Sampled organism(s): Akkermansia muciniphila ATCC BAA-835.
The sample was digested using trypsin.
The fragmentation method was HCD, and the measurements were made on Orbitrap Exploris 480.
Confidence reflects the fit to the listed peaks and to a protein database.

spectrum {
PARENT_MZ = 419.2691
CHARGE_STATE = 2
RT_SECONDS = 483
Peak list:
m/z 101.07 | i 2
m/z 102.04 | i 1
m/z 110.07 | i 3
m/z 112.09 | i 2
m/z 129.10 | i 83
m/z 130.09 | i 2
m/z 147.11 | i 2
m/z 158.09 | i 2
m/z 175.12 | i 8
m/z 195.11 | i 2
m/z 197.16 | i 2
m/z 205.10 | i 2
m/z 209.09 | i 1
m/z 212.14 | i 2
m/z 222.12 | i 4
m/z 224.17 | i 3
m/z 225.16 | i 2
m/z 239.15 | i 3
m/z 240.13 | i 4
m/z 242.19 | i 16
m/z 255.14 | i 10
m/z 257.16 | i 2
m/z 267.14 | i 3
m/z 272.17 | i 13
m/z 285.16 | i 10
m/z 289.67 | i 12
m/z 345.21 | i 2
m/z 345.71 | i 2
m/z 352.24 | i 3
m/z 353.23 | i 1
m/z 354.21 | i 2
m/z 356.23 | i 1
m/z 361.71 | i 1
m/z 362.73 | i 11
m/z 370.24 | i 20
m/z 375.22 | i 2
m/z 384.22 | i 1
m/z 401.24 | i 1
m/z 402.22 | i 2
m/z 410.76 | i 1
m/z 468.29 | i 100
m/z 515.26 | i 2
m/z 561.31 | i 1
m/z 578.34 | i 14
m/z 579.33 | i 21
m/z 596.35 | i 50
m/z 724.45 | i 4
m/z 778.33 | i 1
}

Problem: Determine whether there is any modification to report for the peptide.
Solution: The answer is no.

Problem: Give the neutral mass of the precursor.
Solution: By the relation M = (m/z − 1.00728) × 2, M is 836.524 Da.

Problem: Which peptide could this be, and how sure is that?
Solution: IKQPVPR [0.99]

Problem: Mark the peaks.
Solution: {"imm. Q": 101.07, "imm. R-NH3": 112.09, "y1-NH3": 158.09, "y1": 175.12, "b2-H2O": 224.17, "b2-NH3": 225.16, "b2": 242.19, "y2-NH3": 255.14, "internal-KQ": 257.16, "y2": 272.17, "b3-H2O": 352.24, "y3-H2O": 353.23, "y3-NH3": 354.21, "y6++": 362.73, "b3": 370.24, "y4": 468.29, "y5-NH3": 579.33, "y5": 596.35, "y6": 724.45}

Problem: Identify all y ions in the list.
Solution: y1, y2, y4, y5 and y6.

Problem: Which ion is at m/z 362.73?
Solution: The signal at m/z 362.73 corresponds to y6++, namely the last 6 residues (KQPVPR), charge 2+.

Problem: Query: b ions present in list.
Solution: b2 and b3.

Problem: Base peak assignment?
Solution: The peak at m/z 468.29 comes from y4, that is, the last 4 residues (PVPR), charge 1+.